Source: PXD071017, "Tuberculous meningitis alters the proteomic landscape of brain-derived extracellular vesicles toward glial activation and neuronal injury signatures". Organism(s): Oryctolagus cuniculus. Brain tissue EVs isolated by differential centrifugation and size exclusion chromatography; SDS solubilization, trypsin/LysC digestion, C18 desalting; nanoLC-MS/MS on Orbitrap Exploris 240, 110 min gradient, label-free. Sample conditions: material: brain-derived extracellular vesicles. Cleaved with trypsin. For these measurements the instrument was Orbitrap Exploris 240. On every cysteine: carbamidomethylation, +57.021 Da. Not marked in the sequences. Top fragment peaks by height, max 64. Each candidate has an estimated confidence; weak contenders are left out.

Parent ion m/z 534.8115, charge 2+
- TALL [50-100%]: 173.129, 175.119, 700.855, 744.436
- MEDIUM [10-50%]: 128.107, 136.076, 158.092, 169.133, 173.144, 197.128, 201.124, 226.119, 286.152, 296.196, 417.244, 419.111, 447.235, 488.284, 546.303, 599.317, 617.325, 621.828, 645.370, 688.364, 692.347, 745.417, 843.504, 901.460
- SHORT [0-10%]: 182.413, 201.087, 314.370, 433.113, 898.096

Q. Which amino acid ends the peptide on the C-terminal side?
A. Residue: arginine (R).

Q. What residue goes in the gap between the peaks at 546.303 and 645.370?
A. That is a gap of 99.067, so it matches valine (V) (residue mass 99.068).

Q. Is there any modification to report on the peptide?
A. No, none to report.

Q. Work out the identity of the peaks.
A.
y_1-NH3+	158.092
y_1+	175.119
b_3+	226.119
internal PVV	296.196
y_4+	447.235
y_5+	546.303
y_6+	645.370
y_7+	744.436
y_8+	843.504

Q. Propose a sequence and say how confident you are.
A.
1. GAPVVVVSQGR [99%]

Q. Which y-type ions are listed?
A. y1, y4, y5, y6, y7 and y8.

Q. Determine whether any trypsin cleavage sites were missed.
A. The peptide contains none.

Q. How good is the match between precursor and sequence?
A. Using the theoretical m/z of 534.8116, one obtains an error of -0.3 ppm.

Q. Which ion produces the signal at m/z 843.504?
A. For m/z 843.504, the assignment is y_8+: the last 8 residues (VVVVSQGR), charge 1+.